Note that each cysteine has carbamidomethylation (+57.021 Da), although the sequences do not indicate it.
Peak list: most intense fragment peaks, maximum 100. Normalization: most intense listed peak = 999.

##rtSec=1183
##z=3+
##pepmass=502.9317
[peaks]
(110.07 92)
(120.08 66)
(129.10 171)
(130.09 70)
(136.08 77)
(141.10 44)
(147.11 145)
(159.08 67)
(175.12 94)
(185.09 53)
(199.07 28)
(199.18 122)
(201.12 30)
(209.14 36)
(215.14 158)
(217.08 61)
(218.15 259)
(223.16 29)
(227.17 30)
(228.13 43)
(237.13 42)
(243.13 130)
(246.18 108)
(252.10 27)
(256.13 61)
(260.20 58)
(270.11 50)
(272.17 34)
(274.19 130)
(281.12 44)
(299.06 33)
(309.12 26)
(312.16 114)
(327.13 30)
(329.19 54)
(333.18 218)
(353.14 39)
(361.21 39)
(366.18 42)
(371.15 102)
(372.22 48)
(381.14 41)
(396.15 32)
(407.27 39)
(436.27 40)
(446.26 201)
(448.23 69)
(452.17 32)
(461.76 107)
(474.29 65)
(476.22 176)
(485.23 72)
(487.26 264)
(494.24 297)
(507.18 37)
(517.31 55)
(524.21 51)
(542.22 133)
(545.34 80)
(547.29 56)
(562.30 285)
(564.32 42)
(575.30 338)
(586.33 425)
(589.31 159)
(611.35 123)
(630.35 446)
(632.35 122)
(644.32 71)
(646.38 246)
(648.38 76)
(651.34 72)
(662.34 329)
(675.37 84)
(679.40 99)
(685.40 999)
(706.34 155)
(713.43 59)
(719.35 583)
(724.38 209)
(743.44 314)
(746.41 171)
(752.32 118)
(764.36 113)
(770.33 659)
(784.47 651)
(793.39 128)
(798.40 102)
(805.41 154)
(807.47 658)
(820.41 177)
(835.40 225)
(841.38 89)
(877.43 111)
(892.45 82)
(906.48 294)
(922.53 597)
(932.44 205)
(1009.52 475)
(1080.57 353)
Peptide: IESPASDPVHLDVK [0.99]
PTMs: none; Precursor mass error: +0.5 ppm; Bonds covered: 10 of 13; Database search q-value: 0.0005; Source protein: Uncharacterized protein (PPAR00522_LOCUS10705, A0A7S0YJX5); Residues: 375-388; Neutral mass: 1505.773 Da; Order not fixed by the main ion series: I1-E2, S6-D7, P8-V9
Ions assigned: 110.07 -> imm H, 129.10 -> y1-H2O, 130.09 -> y1-NH3, 147.11 -> y1, 215.14 -> a2, 243.13 -> b2, 246.18 -> y2, 361.21 -> y3, 474.29 -> y4, 589.31 -> y11²⁺, 611.35 -> y5, 807.47 -> y7, 1009.52 -> y9, 1080.57 -> y10

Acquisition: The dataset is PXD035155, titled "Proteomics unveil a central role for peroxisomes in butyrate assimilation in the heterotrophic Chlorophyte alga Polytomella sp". This one is from Polytomella sp. SAG 198.80. Conditions of this sample: strain: SAG 198.80; material: cells; medium: HBP medium with butyrate (1 gC/L); time: exponential growth phase. The proteins had been digested by trypsin. Data were collected on Q Exactive HF.